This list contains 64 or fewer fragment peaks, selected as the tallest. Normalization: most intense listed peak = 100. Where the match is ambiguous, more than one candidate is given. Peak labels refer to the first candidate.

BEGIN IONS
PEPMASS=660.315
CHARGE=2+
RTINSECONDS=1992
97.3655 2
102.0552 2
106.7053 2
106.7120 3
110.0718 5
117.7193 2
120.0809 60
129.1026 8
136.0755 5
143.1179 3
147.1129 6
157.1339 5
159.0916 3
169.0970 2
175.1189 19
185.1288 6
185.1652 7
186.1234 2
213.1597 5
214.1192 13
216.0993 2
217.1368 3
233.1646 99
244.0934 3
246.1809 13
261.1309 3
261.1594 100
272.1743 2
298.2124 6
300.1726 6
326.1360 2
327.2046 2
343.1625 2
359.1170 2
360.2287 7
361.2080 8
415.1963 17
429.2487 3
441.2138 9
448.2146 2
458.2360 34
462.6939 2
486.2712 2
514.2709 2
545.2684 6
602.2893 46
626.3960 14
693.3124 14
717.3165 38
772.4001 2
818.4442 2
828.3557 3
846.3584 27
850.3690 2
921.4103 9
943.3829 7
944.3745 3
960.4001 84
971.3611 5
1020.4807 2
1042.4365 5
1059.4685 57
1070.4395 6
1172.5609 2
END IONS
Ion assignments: 175.1189 y1 +R; 458.2360 y4 +PGE; 545.2684 y5 +S; 602.2893 y6 +G; 717.3165 y7 +D; 846.3584 y8 +E; 960.4001 y9 +N; 1059.4685 y10 +V; 1172.5609 y11 +L; 261.1594 b2 +FL; 360.2287 b3 +V; 441.2138 y4-NH3; 828.3557 y8-H2O; 943.3829 y9-NH3; 1042.4365 y10-NH3; 233.1646 a2; 185.1652 LV-CO internal; 186.1234 VN-CO internal; 213.1597 LV internal; 214.1192 VN internal; 216.0993 NE-CO internal; 244.0934 NE internal; 327.2046 LVN internal; 343.1625 VNE internal; 359.1170 NED internal; 102.0552 immonium E; 120.0809 immonium F
Best hit: FLVNEDGSPGER (99%)
Modified residues: none | Molecular formula: C56H86N16O21 | Intensity explained: 78% | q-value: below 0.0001 | Source protein: 3-methylmercaptopropionyl-CoA dehydrogenase (Pden_2868, A1B608) | Location: 233-244 | Observed mass: 1318.615 Da | Order not shown by the fragments: P9-E11

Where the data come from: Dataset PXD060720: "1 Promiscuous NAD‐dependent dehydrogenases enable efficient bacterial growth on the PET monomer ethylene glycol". Taxonomy: Paracoccus denitrificans SD1. The study asks which enzymes let Paracoccus denitrificans grow on the PET monomer ethylene glycol. Label-free whole-cell proteomics compared cells grown on ethylene glycol with cells grown on glyoxylate, and also profiled laboratory-evolved strains grown on ethylene glycol. Cell pellets lysed in detergent with heat and sonication, reduced (TCEP), alkylated (iodoacetamide), SP3 cleanup and tryptic digest, C18 desalting; nanoLC C18 reversed-phase, Orbitrap, data-independent acquisition. Recorded for this sample: material: cells. Proteins were subjected to digestion with trypsin. The fragmentation method was HCD, and the measurements were made on Orbitrap Exploris 480.